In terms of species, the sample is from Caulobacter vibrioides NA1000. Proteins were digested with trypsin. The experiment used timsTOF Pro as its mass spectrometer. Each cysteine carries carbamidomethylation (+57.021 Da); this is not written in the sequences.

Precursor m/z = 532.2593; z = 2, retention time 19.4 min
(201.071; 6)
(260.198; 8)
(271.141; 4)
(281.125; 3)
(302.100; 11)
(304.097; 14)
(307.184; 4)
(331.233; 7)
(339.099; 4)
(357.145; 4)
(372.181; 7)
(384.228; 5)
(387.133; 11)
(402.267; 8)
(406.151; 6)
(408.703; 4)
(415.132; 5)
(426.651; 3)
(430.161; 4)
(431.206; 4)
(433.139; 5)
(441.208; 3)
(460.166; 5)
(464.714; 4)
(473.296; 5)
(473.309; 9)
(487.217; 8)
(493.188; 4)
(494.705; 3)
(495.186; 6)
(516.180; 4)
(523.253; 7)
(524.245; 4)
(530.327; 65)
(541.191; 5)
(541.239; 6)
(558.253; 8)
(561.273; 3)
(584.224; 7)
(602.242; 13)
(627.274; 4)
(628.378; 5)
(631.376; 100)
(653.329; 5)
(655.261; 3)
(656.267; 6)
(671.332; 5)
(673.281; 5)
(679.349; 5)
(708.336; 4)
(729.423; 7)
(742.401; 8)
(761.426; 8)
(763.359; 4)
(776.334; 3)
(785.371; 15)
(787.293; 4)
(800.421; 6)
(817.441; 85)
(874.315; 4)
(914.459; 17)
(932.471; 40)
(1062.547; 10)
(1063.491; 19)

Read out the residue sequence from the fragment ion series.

The neutral mass of the precursor (m/z 532.2593, 2+) is 1062.504 Da.

Start at 19.018 (water plus a proton) and follow the y series from the C-terminus:
y2 260.198: +241.180 = a gap that may be K + L/I (this step gives no order)
y3 331.233: +71.035 = A
y4 402.267: +71.034 = A
y5 473.309: +71.042 = A
y6 530.327: +57.018 = G
y7 631.376: +101.049 = T
y? 817.441: +186.065 = a gap that may be W, or A + D, or E + G (this step gives no order)
y? 932.471: +115.030 = D
Remainder from the last y ion to MH+: 131.04 = M

The b-ion series, read from the N-terminus, with a start of 1.007 (one proton):
b? 304.097: +303.090 = a gap (residues unknown)
b? 433.139: +129.042 = E

Joining the ladders at b 304.097 and y 817.441: 57.02 = G

Partial sequence: MDGETGAAA[241.180 Da].

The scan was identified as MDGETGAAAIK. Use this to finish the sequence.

Gap 241.180 -> IK (241.179)
The peptide's calculated mass is 1062.502 Da.

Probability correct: 0.99
What each peak is:
* 631.376 = y7+
* 817.441 = y9+
* 530.327 = y6+
* 932.471 = y10+
* 914.459 = y10-H2O+
* 304.097 = b3+
* 302.100 = int DGE
* 473.309 = y5+
* 402.267 = y4+
* 742.401 = y8-H2O+
* 260.198 = y2+
* 523.253 = p-H2O++
* 331.233 = y3+
* 800.421 = y9-NH3+
* 433.139 = b4+
* 415.132 = b4-H2O+
* 516.180 = b5-H2O+
* 271.141 = int GAAA
* 307.184 = y7-H2O++